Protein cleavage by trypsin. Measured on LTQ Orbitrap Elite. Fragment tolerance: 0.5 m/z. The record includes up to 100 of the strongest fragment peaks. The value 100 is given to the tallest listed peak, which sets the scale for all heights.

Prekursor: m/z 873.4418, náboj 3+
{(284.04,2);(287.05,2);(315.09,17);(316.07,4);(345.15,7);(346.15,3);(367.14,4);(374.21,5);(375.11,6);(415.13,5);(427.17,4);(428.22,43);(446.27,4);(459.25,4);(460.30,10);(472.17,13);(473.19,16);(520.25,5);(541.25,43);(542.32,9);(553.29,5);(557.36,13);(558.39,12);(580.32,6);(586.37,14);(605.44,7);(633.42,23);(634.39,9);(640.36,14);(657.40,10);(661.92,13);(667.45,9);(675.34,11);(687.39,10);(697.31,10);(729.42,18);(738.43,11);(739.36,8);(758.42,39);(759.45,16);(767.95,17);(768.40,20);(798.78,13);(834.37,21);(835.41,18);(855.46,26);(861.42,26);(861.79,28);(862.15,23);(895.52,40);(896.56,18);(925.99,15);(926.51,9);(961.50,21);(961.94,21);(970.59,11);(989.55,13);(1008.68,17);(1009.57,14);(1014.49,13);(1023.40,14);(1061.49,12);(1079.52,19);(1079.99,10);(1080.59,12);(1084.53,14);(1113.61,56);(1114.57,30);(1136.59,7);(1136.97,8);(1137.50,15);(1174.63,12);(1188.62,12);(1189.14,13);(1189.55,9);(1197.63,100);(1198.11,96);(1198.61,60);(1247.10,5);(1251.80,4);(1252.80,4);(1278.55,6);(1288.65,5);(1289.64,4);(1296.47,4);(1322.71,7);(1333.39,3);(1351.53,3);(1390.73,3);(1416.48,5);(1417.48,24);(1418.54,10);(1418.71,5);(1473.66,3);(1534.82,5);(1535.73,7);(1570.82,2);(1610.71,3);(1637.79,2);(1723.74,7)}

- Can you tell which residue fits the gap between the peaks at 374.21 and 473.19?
  They sit 98.98 apart, and that matches valine (V) (residue mass 99.07).

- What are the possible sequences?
  HSPEFVAMANPDAATALHTALVAAGR
Confidence in the match: 99%

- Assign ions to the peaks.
  - y4, 374.21
- y5, 473.19
- b5-18, 580.32
- y6, 586.37
- y7-17, 640.36
- y7, 657.40
- y14(2+), 661.92
- b13-18(2+), 675.34
- b6, 697.31
- y8, 758.42
- y8 13C, 759.45
- y16(2+), 767.95
- b7, 768.40
- y24(3+), 798.78
- y9, 895.52
- y9 13C, 896.56
- y19(2+), 925.99
- y20(2+), 961.50
- b9, 970.59
- y10, 1008.68
- y10 13C, 1009.57
- y11, 1079.52
- b10 or y22(2+), 1084.53
- y24-18(2+), 1188.62
- y24(2+), 1197.63
- y13, 1251.80
- y13 13C, 1252.80
- b12-18, 1278.55
- b12, 1296.47
- y14, 1322.71
- y16, 1534.82
- b16, 1610.71
- b17, 1723.74